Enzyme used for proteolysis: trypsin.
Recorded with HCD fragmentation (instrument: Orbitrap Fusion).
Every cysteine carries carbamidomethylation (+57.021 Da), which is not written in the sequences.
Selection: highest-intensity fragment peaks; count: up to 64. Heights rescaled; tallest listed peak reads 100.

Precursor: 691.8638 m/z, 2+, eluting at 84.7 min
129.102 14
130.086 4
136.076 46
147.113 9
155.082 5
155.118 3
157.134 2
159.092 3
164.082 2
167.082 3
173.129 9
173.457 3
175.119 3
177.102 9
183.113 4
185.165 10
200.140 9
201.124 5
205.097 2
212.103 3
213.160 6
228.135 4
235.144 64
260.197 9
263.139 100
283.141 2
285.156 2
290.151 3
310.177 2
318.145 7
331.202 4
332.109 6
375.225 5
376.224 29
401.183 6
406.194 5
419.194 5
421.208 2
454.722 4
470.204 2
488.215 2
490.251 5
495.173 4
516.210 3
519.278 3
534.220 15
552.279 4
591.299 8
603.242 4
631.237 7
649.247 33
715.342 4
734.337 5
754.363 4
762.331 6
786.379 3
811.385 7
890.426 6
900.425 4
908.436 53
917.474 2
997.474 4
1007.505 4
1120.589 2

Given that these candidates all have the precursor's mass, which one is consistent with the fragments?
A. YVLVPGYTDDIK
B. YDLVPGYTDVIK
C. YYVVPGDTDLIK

A (YVLVPGYTDDIK).

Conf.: secure
Assigned peaks: 147.113 (y1) | 260.197 (y2) | 375.225 (y3) | 490.251 (y4) | 591.299 (y5) | 754.363 (y6) | 811.385 (y7) | 406.194 (y7^2+) | 908.436 (y8) | 454.722 (y8^2+) | 1007.505 (y9) | 1120.589 (y10) | 263.139 (b2) | 376.224 (b3) | 129.102 (y1-H2O) | 130.086 (y1-NH3) | 890.426 (y8-H2O) | 235.144 (a2) | 155.082 (int PG) | 185.165 (int VL-CO) | 213.160 (int VL) | 318.145 (int PGY) | 332.109 (int TDD) | 419.194 (int PGYT) | 495.173 (int YTDD) | 534.220 (int PGYTD) | 649.247 (int PGYTDD) | 136.076 (Imm-Y)